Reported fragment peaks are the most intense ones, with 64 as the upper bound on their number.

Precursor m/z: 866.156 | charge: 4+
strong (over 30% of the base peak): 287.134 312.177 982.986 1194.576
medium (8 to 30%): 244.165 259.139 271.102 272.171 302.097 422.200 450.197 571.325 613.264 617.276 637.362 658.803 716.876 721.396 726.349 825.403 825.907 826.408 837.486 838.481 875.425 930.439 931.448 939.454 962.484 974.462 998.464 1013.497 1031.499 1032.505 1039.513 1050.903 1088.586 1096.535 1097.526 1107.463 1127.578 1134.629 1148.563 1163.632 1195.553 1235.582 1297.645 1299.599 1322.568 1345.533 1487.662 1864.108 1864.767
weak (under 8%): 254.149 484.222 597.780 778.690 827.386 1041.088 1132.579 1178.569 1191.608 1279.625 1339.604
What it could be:
  TGGAYGEDLGADYNLSQVCDGKVSVHVIEGDHR, 0.99
PTMs: none
Molecular formula: C146H225N43O53S
Theoretical neutral mass: 3460.5954 Da
Backbone bonds with an ion: 19 of 32
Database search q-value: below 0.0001
Taxon: Homo sapiens
Residues the ladder does not order: T1-A4, G6-L9, G10-A11, C19-D20, G21-V23, S24-V25, G30-D31, H32-R33
Fragment assignments: y2 = 312.177 | y4 = 484.222 | y5 = 613.264 | y6 = 726.349 | y7 = 825.403 | y8 = 962.484 | y10 = 1148.563 | y13^2 = 716.876 | y15^2 = 825.907 | y16^2 = 875.425 | y17^2 = 939.454 | y18^2 = 982.986 | y19^2 = 1039.513 | y20^2 = 1096.535 | y22^2 = 1235.582 | y24^2 = 1299.599 | b4 = 287.134 | b5 = 450.197 | b12 = 1107.463 | y17-18^2 = 930.439 | y18-17^2 = 974.462 | a4 = 259.139 | a5 = 422.200 | GED internal = 302.097 | y15^2+i = 826.408

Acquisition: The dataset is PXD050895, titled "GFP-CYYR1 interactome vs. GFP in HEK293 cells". Organism: Homo sapiens. The sample: strain: HEK293; material: cell lysate; extract: GFP-Trap affinity pull-down. Proteolytic enzyme: trypsin. Tandem mass spectra were obtained on Q Exactive HF-X by means of HCD fragmentation.